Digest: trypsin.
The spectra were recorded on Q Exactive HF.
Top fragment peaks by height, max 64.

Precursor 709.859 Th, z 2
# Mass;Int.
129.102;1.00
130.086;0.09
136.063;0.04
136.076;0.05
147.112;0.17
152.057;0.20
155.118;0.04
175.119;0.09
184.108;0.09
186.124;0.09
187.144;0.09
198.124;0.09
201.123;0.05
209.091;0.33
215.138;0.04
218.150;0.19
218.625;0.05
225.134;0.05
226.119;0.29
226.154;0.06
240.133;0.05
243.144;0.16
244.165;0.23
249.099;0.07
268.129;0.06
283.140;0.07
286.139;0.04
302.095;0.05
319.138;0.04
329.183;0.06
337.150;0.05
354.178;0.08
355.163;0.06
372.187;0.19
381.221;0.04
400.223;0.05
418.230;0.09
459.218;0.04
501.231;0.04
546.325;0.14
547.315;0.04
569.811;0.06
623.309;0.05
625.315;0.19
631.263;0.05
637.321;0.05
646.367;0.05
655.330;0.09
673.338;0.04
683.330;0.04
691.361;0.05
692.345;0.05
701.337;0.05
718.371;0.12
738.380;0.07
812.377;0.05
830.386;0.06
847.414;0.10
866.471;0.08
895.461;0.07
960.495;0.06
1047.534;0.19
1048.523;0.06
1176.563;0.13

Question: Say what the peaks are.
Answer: 147.11 (y1 +K), 218.15 (y2 +A), 418.23 (y4 +AE), 546.33 (y5 +K), 718.37 (y7 +GD), 847.41 (y8 +E), 960.50 (y9 +L), 1047.53 (y10 +S), 1176.56 (y11 +E), 243.14 (b2 +NK), 372.19 (b3 +E), 459.22 (b4 +S), 701.34 (b6 +LE), 129.10 (y1-H2O), 130.09 (y1-NH3), 201.12 (y2-NH3), 329.18 (y3-H2O), 830.39 (y8-NH3), 225.13 (b2-H2O), 226.12 (b2-NH3), 354.18 (b3-H2O), 355.16 (b3-NH3), 683.33 (b6-H2O), 302.10 (internal-EGD)

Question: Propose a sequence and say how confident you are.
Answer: NKESLEGDKAEAK [0.99]